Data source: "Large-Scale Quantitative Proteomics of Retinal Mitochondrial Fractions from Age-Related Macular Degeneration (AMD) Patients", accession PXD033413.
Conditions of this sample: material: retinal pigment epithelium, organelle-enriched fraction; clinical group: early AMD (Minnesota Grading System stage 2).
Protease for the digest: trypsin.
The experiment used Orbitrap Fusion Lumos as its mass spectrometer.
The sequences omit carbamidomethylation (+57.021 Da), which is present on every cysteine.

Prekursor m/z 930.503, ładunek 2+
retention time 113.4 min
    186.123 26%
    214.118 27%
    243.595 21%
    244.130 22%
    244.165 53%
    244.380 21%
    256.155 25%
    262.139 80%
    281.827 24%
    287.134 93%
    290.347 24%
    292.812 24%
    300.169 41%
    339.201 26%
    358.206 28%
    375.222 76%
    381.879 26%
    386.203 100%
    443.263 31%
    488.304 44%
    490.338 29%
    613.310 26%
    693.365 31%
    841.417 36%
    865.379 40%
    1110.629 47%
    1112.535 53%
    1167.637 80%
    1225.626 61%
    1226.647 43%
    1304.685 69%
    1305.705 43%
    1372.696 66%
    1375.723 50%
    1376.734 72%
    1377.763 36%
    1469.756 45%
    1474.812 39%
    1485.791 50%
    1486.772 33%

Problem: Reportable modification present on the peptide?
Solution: The answer is no.

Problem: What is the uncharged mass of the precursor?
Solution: Taking the proton mass 1.00728 off the m/z and then multiplying by 2 gives 1858.991 Da.

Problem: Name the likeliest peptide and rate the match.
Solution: TANVVAHGFTNLFILDK (prob. 0.99)

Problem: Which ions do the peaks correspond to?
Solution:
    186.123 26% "int NV-CO"
    214.118 27% "int NV"
    243.595 21% "unknown"
    244.130 22% "y2-H2O"
    244.165 53% "unknown"
    244.380 21% "unknown"
    256.155 25% "unknown"
    262.139 80% "y2"
    281.827 24% "unknown"
    287.134 93% "b3"
    290.347 24% "unknown"
    292.812 24% "unknown"
    300.169 41% "unknown"
    339.201 26% "unknown"
    358.206 28% "a4"
    375.222 76% "y3"
    381.879 26% "unknown"
    386.203 100% "b4"
    443.263 31% "unknown"
    488.304 44% "y4"
    490.338 29% "unknown"
    613.310 26% "b12^2"
    693.365 31% "b7"
    841.417 36% "unknown"
    865.379 40% "unknown"
    1110.629 47% "y9"
    1112.535 53% "b11"
    1167.637 80% "y10"
    1225.626 61% "b12"
    1226.647 43% "unknown"
    1304.685 69% "y11"
    1305.705 43% "unknown"
    1372.696 66% "b13"
    1375.723 50% "y12"
    1376.734 72% "y12 M+1"
    1377.763 36% "unknown"
    1469.756 45% "unknown"
    1474.812 39% "y13"
    1485.791 50% "b14"
    1486.772 33% "unknown"

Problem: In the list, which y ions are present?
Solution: y2, y3, y4, y9, y10, y11, y12 and y13.

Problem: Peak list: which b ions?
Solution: b3, b4, b7, b11, b12, b13 and b14.

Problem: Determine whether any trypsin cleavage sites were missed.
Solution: Count: 0.